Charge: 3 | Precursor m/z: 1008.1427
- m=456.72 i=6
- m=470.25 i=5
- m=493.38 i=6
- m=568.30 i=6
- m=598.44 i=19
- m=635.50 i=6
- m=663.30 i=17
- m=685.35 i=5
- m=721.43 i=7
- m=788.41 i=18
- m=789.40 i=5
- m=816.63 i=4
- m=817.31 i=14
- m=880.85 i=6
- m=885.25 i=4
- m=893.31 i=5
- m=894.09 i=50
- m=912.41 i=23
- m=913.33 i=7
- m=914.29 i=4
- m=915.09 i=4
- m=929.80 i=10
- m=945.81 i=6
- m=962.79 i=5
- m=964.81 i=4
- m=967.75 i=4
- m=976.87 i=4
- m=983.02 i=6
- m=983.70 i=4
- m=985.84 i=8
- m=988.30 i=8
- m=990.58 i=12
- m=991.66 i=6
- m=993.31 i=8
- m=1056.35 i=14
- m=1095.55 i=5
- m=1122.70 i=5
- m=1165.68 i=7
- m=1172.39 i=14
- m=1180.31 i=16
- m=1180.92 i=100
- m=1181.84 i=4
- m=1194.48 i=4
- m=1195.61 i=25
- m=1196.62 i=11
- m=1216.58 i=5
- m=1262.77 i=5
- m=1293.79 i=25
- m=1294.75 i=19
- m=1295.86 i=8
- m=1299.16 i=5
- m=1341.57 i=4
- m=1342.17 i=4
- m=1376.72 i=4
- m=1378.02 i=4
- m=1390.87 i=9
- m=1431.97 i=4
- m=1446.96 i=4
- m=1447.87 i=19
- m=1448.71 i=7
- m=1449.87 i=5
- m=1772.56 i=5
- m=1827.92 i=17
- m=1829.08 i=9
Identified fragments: [(912.41, "y10"), (1195.61, "y13 +PGE"), (598.44, "y13++"), (788.41, "y17++"), (817.31, "y18++ +G"), (880.85, "y19++ +Q"), (1180.92, "y25++"), (1341.57, "y29++"), (663.30, "b8"), (1262.77, "b14"), (1390.87, "b15 +Q"), (1447.87, "b16 +G"), (1827.92, "b20"), (1056.35, "b23++ +PGE"), (913.33, "y10 isotope"), (1196.62, "y13 isotope"), (1448.71, "b16 isotope"), (1829.08, "b20 isotope")]
Peptide: GLP(ox)GPPGAP(ox)GPQGFQGPPGEPGEPGGSGPMGPR
Chance of being right: 20%
Lower-ranked matches: GLPGPP(ox)GAP(ox)GPQGFQGPPGEPGEPGGSGPMGPR (confidence 10%); anything else (confidence 70%)
Measured neutral mass: 3021.406 Da

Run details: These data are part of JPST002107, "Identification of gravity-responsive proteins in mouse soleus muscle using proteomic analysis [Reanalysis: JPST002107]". Origin (species): Mus musculus. Recorded for this sample: strain: C57BL/6J; material: soleus muscle; treatment: hypergravity. Proteins were subjected to digestion with trypsin. MS used: LTQ Orbitrap Elite. Fragment tolerance: 0.5 m/z.